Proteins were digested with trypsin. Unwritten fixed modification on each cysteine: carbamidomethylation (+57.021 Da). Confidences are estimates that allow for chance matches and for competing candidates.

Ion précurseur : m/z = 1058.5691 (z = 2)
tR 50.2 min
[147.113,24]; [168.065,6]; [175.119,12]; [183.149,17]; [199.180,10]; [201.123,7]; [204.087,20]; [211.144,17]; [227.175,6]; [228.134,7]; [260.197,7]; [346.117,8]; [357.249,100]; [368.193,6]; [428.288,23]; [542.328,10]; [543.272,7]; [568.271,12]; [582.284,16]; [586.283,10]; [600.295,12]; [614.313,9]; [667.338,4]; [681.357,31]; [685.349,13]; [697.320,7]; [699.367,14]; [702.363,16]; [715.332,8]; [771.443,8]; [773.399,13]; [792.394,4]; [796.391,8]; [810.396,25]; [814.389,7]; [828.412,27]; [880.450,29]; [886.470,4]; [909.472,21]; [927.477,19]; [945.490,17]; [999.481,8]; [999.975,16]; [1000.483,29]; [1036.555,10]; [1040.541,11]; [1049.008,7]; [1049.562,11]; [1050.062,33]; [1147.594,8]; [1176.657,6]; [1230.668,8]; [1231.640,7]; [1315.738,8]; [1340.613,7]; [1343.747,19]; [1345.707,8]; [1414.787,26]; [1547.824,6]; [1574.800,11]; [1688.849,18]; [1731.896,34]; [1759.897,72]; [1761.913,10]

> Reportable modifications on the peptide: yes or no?
No, nothing to report.

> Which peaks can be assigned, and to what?
147.113,y1
183.149,int. PI-CO
199.180,a2
201.123,int. IS
211.144,int. PI
227.175,b2
260.197,y2
346.117,int. ACN
357.249,y3
428.288,y4
542.328,y5
702.363,y6
771.443,b7
773.399,y7
880.450,b16 2+
886.470,y8
945.490,y17 2+
1049.562,precursor-H2O 2+
1050.062,precursor-NH3 2+
1147.594,y10
1230.668,b11
1343.747,b12
1345.707,y12
1414.787,b13
1574.800,b14
1688.849,b15
1731.896,a16
1759.897,b16

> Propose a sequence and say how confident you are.
IISFGPRPTNFLACNAPIK [99%]

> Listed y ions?
y1, y2, y3, y4, y5, y6, y7, y8, y10, y12 and y17.

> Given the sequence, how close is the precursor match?
m/z calculated: 1058.5722. Resulting error: -3.0 ppm.